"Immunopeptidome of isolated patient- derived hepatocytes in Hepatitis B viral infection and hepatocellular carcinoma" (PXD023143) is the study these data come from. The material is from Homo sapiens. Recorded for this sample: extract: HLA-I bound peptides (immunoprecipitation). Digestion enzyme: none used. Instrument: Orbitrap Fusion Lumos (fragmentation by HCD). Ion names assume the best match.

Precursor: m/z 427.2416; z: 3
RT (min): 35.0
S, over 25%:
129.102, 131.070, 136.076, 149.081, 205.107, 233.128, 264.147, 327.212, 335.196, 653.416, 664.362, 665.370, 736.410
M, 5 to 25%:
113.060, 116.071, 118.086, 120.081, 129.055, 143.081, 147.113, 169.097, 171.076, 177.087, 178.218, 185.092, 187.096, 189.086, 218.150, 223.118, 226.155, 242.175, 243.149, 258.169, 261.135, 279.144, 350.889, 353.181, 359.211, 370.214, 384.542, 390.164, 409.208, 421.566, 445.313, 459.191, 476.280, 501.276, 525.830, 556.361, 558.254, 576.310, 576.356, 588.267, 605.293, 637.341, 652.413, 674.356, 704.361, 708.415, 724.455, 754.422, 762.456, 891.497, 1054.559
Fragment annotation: 218.150: y2 +KA | 445.313: y4 +KV | 576.356: y5 +M | 762.456: y7 +SV | 891.497: y8 +E | 1054.559: y9 +Y | 576.310: y10++ +P | 384.542: y10+++ | 226.155: b2 +KP | 605.293: b5 +YES | 704.361: b6 +V | 588.267: b5-NH3 | 421.566: prec-NH3+++ | 136.076: Y immonium
Peptide: KPYESVMKVKA
Confidence: very strong, 99%
Monoisotopic mass: 1278.7006 Da
Bond coverage: 8 of 10
From protein: Adenylosuccinate lyase (ADSL, P30566)
Neutral mass: 1278.703 Da
Order taken from the database: K8-V9, K10-A11